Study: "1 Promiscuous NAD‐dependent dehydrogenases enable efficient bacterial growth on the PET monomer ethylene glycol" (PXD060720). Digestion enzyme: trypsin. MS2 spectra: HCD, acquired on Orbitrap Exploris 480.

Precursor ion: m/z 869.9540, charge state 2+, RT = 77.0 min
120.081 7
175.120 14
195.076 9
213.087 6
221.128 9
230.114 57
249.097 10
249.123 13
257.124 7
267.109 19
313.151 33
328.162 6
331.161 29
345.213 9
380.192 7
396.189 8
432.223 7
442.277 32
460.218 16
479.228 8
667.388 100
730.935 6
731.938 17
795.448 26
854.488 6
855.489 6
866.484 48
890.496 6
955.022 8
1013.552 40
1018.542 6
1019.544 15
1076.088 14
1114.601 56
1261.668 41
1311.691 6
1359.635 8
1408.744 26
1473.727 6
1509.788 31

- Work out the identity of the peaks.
  imm(F) 120.081
y(1) 175.120
b(2)-NH3 213.087
int. TF-CO 221.128
b(2) 230.114
int. TF 249.123
b(3)-H2O 313.151
b(3) 331.161
int. PQPG 380.192
int. TFF 396.189
y(4) 442.277
b(4)-H2O 460.218
y(6) 667.388
y(7) 795.448
y(8) 866.484
y(9) 1013.552
y(10) 1114.601
y(11) 1261.668
y(12) 1408.744
y(13) 1509.788

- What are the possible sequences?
  TQTFFTFAQPQPGLR
Chance of being right: 90%

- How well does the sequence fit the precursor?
  Calculated m/z: 869.9492; error: +5.5 ppm.

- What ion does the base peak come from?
  The identity of the m/z 667.388 peak is y(6): the last 6 residues (PQPGLR), charge 1+.

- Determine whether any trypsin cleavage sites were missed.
  Zero.

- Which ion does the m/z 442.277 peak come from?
  The ion at m/z 442.277 is y(4), corresponding to the last 4 residues (PGLR), charge 1+.